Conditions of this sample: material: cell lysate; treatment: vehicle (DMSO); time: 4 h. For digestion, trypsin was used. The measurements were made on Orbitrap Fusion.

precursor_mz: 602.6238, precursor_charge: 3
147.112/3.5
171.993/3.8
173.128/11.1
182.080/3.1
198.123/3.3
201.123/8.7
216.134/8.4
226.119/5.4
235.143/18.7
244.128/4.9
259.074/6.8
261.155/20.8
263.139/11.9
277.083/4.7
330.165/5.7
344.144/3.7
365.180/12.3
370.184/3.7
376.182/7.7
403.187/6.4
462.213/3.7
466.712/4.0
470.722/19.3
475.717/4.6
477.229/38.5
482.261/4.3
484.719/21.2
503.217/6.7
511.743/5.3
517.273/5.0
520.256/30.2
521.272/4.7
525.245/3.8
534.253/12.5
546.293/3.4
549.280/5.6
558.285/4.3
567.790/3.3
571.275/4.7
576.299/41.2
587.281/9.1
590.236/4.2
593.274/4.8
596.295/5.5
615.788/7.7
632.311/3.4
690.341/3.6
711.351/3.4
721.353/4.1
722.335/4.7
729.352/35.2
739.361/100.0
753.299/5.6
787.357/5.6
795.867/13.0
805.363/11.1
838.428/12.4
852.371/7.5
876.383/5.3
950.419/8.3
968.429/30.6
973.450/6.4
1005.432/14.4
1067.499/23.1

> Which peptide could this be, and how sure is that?
SKSKDGSDYVYVTDNK (prob. 99%)

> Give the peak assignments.
y_1 147.11 | int(VT-CO) 173.13 | b_2-H2O 198.12 | int(VT) 201.12 | b_2 216.13 | int(YV-CO) 235.14 | y_2-NH3 244.13 | y_2 261.16 | int(YV) 263.14 | y_6++ 370.18 | y_3 376.18 | b_8++ 403.19 | b_9-H2O++ 475.72 | y_4 477.23 | b_9++ 484.72 | b_10-H2O++ 525.25 | b_10++ 534.25 | b_5 546.29 | y_5-H2O 558.29 | y_5 576.30 | y_10-H2O++ 593.27 | b_11++ 615.79 | b_7 690.34 | y_6-H2O 721.35 | y_6-NH3 722.34 | y_6 739.36 | b_8-H2O 787.36 | y_14++ 795.87 | b_8 805.36 | y_7 838.43 | b_9-H2O 950.42 | b_9 968.43 | b_10 1067.50